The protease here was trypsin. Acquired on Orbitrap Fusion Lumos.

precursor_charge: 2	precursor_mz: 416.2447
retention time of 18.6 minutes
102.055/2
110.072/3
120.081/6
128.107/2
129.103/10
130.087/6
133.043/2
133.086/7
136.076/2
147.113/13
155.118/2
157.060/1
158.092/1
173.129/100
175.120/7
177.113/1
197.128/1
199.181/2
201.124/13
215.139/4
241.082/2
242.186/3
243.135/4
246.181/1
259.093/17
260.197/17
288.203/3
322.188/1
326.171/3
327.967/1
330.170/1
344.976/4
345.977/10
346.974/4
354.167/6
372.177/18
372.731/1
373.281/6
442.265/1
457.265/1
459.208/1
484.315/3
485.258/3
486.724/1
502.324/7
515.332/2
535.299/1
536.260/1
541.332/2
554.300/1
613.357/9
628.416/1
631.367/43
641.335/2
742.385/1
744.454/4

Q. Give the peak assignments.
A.
mz,ion
147.113,y1 +K
260.197,y2 +I
373.281,y3 +I
502.324,y4 +E
631.367,y5 +E
744.454,y6 +L
372.731,y6^2
201.124,b2 +SL
330.170,b3 +E
459.208,b4 +E
129.103,y1-H2O
130.087,y1-NH3
242.186,y2-H2O
484.315,y4-H2O
613.357,y5-H2O
173.129,a2
215.139,int LE-CO
241.082,int EE-H2O
243.135,int LE
259.093,int EE
354.167,int LEE-H2O
372.177,int LEE
485.258,int LEEI
102.055,imm E

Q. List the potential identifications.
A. SLEEIIK
Reliability: 99%